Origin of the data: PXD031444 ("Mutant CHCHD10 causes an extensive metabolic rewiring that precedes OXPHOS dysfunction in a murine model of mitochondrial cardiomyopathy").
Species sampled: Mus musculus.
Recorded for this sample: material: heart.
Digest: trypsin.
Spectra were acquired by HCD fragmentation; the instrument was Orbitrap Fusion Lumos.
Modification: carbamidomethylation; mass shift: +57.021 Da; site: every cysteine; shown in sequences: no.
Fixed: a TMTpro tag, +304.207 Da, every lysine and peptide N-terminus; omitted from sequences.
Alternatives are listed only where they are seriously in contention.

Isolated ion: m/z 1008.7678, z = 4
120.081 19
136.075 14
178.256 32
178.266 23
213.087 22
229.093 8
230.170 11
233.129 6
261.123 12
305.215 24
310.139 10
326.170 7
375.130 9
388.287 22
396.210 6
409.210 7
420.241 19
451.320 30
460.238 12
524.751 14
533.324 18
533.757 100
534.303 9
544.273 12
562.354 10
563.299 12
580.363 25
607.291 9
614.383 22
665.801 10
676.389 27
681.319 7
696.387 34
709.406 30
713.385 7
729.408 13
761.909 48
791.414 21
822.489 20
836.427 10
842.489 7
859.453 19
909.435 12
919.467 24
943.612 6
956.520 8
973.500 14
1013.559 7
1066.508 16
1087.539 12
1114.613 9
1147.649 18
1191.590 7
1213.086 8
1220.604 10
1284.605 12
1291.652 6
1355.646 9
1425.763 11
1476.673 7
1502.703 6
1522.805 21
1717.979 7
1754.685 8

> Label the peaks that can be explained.
451.320 y1 +K, 580.363 y2 +E, 709.406 y3 +E, 822.489 y4 +L, 1147.649 y7 +PDI, 420.241 b1 +D, 533.324 b2 +I, 696.387 b3 +Y, 859.453 b4 +Y, 973.500 b5 +N, 1087.539 b6 +N, 1476.673 b9 +MEE, 1213.086 b15(2+), 562.354 y2-H2O, 326.170 internal PDI, 136.075 immonium Y, 305.215 tag ion

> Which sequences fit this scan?
1. DIYYNNMEEICGGEKPYLSPDILEEK 99%
Looks chimeric with: EEIDQM(ox)FAAFPPDVTGNLDYK, charge 3, m/z 1008.85; its peaks: 563.299 b2, 614.383 y2, 729.408 y3, 791.414 b4, 842.489 y4, 919.467 b5, 1013.559 y6, 1066.508 b6, 1114.613 y7, 1284.605 b8, 1355.646 b9, 1425.763 y10, 1522.805 y11